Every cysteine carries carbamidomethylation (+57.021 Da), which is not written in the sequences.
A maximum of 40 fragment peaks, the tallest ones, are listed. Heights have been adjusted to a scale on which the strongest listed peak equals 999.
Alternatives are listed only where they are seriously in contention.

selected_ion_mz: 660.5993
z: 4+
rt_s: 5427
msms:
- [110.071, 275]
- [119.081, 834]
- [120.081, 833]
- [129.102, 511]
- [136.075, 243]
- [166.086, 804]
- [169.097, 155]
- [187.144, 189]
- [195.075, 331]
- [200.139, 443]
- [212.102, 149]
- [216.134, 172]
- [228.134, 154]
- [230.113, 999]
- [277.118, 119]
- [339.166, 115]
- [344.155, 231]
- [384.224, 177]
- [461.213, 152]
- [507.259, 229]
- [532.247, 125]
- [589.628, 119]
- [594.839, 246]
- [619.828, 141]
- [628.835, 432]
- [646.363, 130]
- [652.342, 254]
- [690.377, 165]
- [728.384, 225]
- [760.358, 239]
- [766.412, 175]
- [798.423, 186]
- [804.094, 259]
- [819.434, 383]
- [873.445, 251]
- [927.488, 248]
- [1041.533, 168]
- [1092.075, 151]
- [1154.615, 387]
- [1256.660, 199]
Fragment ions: y1 166.086; y4 461.213; y5 532.247; y7 760.358; y8 873.445; y12 1256.660; y12^2+ 628.835; y21^2+ 1092.075; y21^3+ 728.384; y23^3+ 804.094; b2 230.113; b3 344.155; y12-H2O^2+ 619.828; y16-NH3^2+ 798.423; b2-H2O 212.102; int PA 169.097; int NI-CO 200.139; int SK 216.134; int NI 228.134; int PASK 384.224; H immonium 110.071; F immonium 120.081
Proposed sequence: TQNIDGLERVSGIPASKLVEAHGTF, 90%
Elemental formula: C115H187N33O38
Precursor error: -1.3 ppm
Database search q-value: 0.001
Organism: Homo sapiens
Neutral mass: 2638.368 Da
Order not shown by the fragments: T1-Q2, D5-I13, P14-K17, V19-E20, H22-T24

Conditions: Sample source (organism): Homo sapiens. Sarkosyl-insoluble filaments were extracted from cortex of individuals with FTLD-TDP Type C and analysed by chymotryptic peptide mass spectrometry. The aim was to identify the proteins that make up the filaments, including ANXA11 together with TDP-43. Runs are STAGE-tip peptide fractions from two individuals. The sample: material: prefrontal cortex, sarkosyl-insoluble filament extract; clinical group: FTLD-TDP type C; extract: sarkosyl-insoluble, chymotrypsin digest; fraction: 1. Enzyme: chymotrypsin. The spectra come from Q Exactive Plus, and fragmentation was by HCD.